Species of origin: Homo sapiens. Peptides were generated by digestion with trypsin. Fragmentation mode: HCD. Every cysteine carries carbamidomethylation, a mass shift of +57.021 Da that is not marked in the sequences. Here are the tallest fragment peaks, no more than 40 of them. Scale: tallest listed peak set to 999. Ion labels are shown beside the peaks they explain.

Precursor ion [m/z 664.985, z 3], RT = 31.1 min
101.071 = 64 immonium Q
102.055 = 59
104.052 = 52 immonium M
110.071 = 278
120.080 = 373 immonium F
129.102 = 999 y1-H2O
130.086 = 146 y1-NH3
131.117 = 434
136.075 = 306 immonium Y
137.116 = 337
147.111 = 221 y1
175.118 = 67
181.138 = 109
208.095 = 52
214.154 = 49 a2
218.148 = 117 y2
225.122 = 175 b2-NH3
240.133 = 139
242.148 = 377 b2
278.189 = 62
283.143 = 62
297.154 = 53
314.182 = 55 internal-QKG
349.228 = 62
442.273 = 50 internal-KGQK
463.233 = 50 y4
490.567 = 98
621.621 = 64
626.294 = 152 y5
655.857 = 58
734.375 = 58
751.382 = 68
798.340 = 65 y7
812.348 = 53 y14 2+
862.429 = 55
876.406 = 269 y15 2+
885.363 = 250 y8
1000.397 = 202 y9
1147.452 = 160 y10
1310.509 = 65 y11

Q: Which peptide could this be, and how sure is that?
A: LQKGQKYFDSGDYNMAK - confident

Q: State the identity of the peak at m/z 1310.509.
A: The ion observed at m/z 1310.509 is y11. It represents the last 11 residues (YFDSGDYNMAK), charge 1+.

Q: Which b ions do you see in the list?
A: b2.

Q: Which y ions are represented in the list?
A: y1, y2, y4, y5, y7, y8, y9, y10, y11, y14 and y15.